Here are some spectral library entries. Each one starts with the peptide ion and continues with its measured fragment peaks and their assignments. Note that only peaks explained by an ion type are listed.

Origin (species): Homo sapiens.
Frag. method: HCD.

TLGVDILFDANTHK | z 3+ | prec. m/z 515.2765
110.072 = 3 = imm H
120.081 = 12 = imm F
129.102 = 14 = y1-18
130.087 = 2 = y1-17
147.113 = 2 = y1
157.097 = 8 = GV internal
187.144 = 100 = a2
199.180 = 3 = IL-28 internal
201.123 = 16 = DI-28 internal
215.139 = 13 = b2
227.175 = 2 = IL internal
229.118 = 6 = DI internal
239.113 = 3 = TH internal
263.102 = 2 = FD internal
266.161 = 5 = y2-18
272.124 = 28 = GVD internal
272.159 = 3 = b3
284.171 = 6 = y2
342.201 = 3 = DIL internal
385.209 = 13 = LGVD internal
468.246 = 2 = b5-18
473.242 = 2 = y8(2+)
486.255 = 2 = b5
499.259 = 3 = y4
552.288 = 3 = y5-18
570.299 = 14 = y5
581.330 = 3 = b6-18
667.315 = 3 = y6-18
685.325 = 16 = y6
814.384 = 5 = y7-18
815.373 = 3 = y7-17
832.393 = 32 = y7
927.470 = 3 = y8-18
928.456 = 2 = y8-17
945.478 = 18 = y8
1058.559 = 2 = y9
1173.592 = 3 = y10
Conf.: 0.99

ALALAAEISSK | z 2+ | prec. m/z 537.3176
129.102 = 26 = y1-18
130.086 = 5 = y1-17
143.081 = 5 = AA internal
147.113 = 9 = y1
157.133 = 100 = a2
173.128 = 3 = IS-28 internal
185.128 = 76 = b2
201.087 = 5 = AE internal
201.123 = 4 = IS internal
216.134 = 3 = y2-18
234.145 = 11 = y2
243.134 = 2 = EI internal
256.165 = 57 = b3
272.124 = 15 = AAE internal
298.212 = 3 = LAL internal
303.166 = 3 = y3-18
314.171 = 4 = AEI internal
321.176 = 35 = y3
327.202 = 9 = ALAA internal
341.254 = 3 = a4
369.249 = 4 = b4
385.208 = 16 = LAAE internal
401.201 = 2 = AEIS internal
416.250 = 2 = y4-18
434.260 = 25 = y4
545.294 = 3 = y5-18
563.303 = 13 = y5
634.340 = 32 = y6
687.365 = 3 = y7-18
705.377 = 56 = y7
818.461 = 26 = y8
871.487 = 3 = y9-18
889.498 = 37 = y9
Conf.: 0.99

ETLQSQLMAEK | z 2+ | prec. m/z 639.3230
101.071 = 24 = imm Q
102.055 = 18 = a1
104.053 = 8 = imm M
129.102 = 9 = y1-18
130.086 = 11 = y1-17
147.113 = 23 = y1
187.144 = 14 = TL-28 internal
197.128 = 5 = TL-18 internal
203.103 = 14 = a2
213.086 = 43 = b2-18
215.139 = 22 = TL internal
216.097 = 11 = QS internal
231.096 = 19 = b2
242.149 = 27 = LQ internal
258.145 = 12 = y2-18
276.156 = 13 = y2
326.171 = 24 = b3-18
329.181 = 15 = y3-18
343.196 = 12 = TLQ internal
347.192 = 36 = y3
458.730 = 15 = y8-18(2+)
478.233 = 33 = y4
591.318 = 25 = y5
702.343 = 8 = y6-17
719.372 = 15 = y6
782.398 = 6 = b7-18
788.388 = 6 = y7-18
806.406 = 100 = y7
916.456 = 6 = y8-18
917.437 = 36 = y8-17
934.468 = 41 = y8
1047.551 = 20 = y9
Conf.: 0.99

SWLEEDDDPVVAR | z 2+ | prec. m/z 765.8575
175.119 = 8 = y1
197.129 = 3 = PV internal
215.139 = 14 = LE-28 internal
227.066 = 7 = ED-18 internal
243.133 = 10 = LE internal
245.076 = 21 = ED internal
246.123 = 57 = a2
246.155 = 12 = y2
274.118 = 100 = b2
345.223 = 4 = y3
372.177 = 3 = LEE internal
387.201 = 13 = b3
516.243 = 4 = b4
541.345 = 86 = y5
656.373 = 15 = y6
771.402 = 14 = y7
886.427 = 27 = y8
997.455 = 8 = y9-18
1015.469 = 42 = y9
1144.510 = 52 = y10
1257.594 = 43 = y11
Conf.: 0.99

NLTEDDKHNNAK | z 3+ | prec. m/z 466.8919
102.055 = 5 = imm E
110.071 = 32 = imm H
129.102 = 45 = y1-18
130.086 = 13 = y1-17
147.113 = 23 = y1
187.144 = 69 = LT-28 internal
200.139 = 100 = a2
203.102 = 28 = TE-28 internal
211.108 = 6 = b2-17
213.087 = 5 = TE-18 internal
215.139 = 14 = LT internal
218.151 = 10 = y2
228.135 = 16 = b2
231.098 = 17 = TE internal
292.152 = 10 = y5(2+)
356.199 = 13 = y6(2+)
413.715 = 12 = y7(2+)
446.237 = 15 = y4
471.227 = 14 = y8(2+)
526.743 = 18 = y9-18(2+)
535.750 = 13 = y9(2+)
577.268 = 16 = y10-18(2+)
577.763 = 16 = y10-17(2+)
583.291 = 27 = y5
586.270 = 79 = y10(2+)
591.263 = 5 = b10(2+)
642.815 = 6 = y11(2+)
941.441 = 12 = y8
Conf.: 0.99

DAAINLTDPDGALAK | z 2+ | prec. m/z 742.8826
129.102 = 2 = y1-18
130.087 = 2 = y1-17
147.113 = 3 = y1
157.133 = 7 = AI-28 internal
159.076 = 13 = a2
173.055 = 2 = DG internal
185.128 = 5 = AI internal
187.071 = 52 = b2
200.139 = 8 = y2-18
201.123 = 3 = y2-17
213.086 = 11 = DP internal
218.150 = 3 = y2
228.133 = 14 = IN internal
258.108 = 100 = b3
299.171 = 6 = AIN internal
331.233 = 7 = y3
341.144 = 6 = PDGA internal
343.196 = 6 = a4
371.191 = 10 = b4
454.229 = 7 = PDGAL internal
459.291 = 18 = y5
468.209 = 11 = b5-17
485.235 = 6 = b5
557.294 = 2 = y6-17
580.306 = 2 = b6-18
598.314 = 6 = b6
671.371 = 71 = y7
786.398 = 21 = y8
887.445 = 48 = y9
1000.529 = 23 = y10
1097.541 = 9 = y11-17
1114.572 = 56 = y11
Conf.: 0.99